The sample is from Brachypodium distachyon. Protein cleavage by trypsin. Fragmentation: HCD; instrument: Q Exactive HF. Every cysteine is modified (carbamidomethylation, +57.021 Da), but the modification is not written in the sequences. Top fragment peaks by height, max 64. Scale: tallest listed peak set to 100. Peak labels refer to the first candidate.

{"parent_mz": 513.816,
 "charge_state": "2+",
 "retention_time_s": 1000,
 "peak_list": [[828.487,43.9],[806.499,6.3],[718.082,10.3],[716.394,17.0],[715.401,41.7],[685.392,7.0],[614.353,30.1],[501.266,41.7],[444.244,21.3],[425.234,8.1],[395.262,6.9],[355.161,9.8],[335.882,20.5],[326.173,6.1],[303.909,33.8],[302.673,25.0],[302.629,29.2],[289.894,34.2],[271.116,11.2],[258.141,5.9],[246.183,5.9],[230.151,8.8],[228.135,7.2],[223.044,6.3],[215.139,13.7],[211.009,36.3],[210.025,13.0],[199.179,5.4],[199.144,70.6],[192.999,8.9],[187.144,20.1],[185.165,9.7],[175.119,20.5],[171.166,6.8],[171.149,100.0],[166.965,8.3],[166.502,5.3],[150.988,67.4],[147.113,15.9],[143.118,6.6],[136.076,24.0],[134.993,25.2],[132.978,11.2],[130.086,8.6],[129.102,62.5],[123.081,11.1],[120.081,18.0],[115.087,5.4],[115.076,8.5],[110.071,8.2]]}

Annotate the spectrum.
a2 171.149
b2 199.144
y1-H2O 129.102
y8 828.487
y7 715.401
y5 501.266
y6 614.353
y4 444.244
y1 147.113
GPAE internal 355.161
y1-NH3 130.086
b4-H2O 395.262
y2-H2O 258.141

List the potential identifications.
VVITIGPAEK (prob. 99%)

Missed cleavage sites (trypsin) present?
Zero missed sites.

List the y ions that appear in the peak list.
y1, y4, y5, y6, y7 and y8.

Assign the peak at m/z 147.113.
The peak at m/z 147.113 is y1: the last residue (K), charge 1+.

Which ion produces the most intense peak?
The peak at m/z 171.149 belongs to a2, i.e. the first 2 residues (VV), charge 1+, minus CO.